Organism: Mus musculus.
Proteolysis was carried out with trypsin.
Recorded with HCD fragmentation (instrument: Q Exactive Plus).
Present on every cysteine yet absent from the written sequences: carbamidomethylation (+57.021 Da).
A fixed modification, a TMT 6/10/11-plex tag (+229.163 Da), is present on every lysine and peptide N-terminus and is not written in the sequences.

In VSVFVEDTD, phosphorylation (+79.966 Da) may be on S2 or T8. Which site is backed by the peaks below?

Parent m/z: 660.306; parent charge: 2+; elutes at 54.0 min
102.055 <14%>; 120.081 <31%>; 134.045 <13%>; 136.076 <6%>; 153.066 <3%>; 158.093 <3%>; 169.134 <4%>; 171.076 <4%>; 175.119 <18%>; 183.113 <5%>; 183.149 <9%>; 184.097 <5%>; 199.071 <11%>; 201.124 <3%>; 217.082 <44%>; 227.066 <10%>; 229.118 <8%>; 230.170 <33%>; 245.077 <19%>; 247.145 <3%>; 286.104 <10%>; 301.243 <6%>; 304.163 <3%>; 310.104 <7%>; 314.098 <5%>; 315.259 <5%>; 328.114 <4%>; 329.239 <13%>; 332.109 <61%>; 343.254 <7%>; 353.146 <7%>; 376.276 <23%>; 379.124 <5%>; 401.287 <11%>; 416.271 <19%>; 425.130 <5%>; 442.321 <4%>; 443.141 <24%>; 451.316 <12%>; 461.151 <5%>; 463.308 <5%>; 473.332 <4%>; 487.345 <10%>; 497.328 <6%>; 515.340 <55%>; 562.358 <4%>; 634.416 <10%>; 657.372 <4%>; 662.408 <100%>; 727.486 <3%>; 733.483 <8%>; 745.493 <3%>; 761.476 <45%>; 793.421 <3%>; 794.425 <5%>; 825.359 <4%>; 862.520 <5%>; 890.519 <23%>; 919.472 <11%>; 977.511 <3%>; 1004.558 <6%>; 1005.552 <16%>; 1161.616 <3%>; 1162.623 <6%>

The site is T8, and the peptide is written VSVFVEDT(ph)D. The site that agrees with b3 at 515.340, b4 at 662.408 and b5 at 761.476 is T8 and not S2.

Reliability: confident
Assignments:
* 134.05 = y1
* 329.24 = b1
* 416.27 = b2
* 515.34 = b3
* 662.41 = b4
* 761.48 = b5
* 890.52 = b6
* 1005.55 = b7
* 217.08 = y2-98
* 332.11 = y3-98
* 461.15 = y4-98
* 497.33 = b3-18
* 301.24 = a1
* 487.35 = a3
* 634.42 = a4
* 733.48 = a5
* 862.52 = a6
* 201.12 = internal VE-28
* 227.07 = internal ED-18
* 229.12 = internal VE
* 245.08 = internal ED
* 247.15 = internal VF
* 102.06 = imm(E)
* 120.08 = imm(F)
* 230.17 = tag ion